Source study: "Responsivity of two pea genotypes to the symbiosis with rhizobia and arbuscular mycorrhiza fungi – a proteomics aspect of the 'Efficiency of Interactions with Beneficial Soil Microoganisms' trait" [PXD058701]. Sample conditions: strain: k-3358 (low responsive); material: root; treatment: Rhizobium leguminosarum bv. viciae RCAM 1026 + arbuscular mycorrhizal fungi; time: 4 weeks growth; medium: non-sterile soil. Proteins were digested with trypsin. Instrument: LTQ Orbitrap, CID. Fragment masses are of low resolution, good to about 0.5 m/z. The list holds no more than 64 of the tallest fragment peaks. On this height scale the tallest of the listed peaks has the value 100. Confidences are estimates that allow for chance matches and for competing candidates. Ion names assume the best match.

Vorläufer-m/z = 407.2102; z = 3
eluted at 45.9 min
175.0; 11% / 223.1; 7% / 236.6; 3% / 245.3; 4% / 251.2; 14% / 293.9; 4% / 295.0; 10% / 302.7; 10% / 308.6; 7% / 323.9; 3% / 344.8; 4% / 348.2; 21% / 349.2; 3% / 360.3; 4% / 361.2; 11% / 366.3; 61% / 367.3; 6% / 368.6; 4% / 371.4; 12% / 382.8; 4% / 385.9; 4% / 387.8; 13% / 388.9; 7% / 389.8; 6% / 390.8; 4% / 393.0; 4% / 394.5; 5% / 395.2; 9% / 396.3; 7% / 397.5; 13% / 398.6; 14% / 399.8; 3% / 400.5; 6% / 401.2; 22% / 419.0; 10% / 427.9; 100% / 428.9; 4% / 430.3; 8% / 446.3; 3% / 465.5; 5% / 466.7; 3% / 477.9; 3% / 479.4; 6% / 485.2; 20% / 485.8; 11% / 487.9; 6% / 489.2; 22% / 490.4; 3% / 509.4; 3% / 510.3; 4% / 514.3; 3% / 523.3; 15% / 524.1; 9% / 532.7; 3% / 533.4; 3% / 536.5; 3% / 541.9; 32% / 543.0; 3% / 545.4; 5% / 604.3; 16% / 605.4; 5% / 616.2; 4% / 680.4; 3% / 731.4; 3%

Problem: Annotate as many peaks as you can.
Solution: y1 at 175.0, y3 at 361.2, y4 at 489.2, y5 at 604.3, y5^2 at 302.7, y6^2 at 371.4, y7^2 at 427.9, y8^2 at 485.2, y9^2 at 541.9, b2 at 251.2, b5 at 616.2, b6 at 731.4, b9^2 at 523.3, b3-H2O at 348.2, a2 at 223.1, b6^2 or b3 at 366.3, precursor-H2O^3 at 401.2, y4+i at 490.4, y5+i at 605.4

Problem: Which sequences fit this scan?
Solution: HIDLHDKADR (0.99)

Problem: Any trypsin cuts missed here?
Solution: 1 skipped, after K7.